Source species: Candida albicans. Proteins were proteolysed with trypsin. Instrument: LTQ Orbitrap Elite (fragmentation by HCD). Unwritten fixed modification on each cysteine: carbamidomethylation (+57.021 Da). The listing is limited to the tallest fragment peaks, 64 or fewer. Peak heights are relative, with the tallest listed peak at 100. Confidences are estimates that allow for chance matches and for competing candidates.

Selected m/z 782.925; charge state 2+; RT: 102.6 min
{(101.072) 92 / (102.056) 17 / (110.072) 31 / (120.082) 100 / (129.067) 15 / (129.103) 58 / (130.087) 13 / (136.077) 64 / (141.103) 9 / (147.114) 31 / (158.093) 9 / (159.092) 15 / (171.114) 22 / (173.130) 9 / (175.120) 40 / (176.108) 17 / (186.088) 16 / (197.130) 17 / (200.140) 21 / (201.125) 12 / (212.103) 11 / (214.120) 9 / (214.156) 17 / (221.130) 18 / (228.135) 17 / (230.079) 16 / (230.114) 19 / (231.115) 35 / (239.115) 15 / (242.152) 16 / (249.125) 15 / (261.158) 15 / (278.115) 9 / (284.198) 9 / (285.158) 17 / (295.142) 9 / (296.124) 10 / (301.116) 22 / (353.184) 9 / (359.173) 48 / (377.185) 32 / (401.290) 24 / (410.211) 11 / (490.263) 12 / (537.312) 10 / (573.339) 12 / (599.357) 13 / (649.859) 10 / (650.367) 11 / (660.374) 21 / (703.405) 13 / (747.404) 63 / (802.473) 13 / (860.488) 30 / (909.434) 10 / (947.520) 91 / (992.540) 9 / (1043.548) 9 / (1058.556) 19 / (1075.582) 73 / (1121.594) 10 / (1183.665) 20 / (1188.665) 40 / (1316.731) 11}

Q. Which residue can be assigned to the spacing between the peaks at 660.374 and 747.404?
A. The gap amounts to 87.030; the matching residue is serine (S) at residue mass 87.032.

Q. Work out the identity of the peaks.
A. 101.072 Imm-Q; 120.082 Imm-F; 158.093 y1-17; 173.130 internal SL-28; 175.120 y1; 201.125 internal SL; 212.103 internal TQ-18; 214.156 internal QL-28; 221.130 a2; 230.114 internal TQ; 231.115 b2-18; 242.152 internal QL; 249.125 b2; 359.173 b3-18; 377.185 b3; 401.290 y3; 573.339 y5; 649.859 y12-18(2+); 650.367 y12-18(2+) 13C; 660.374 y6; 747.404 y7; 860.488 y8; 947.520 y9; 1058.556 y10-17; 1075.582 y10; 1188.665 y11; 1316.731 y12

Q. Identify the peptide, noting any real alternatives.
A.
  FTQLQSLSSGDILR [firm]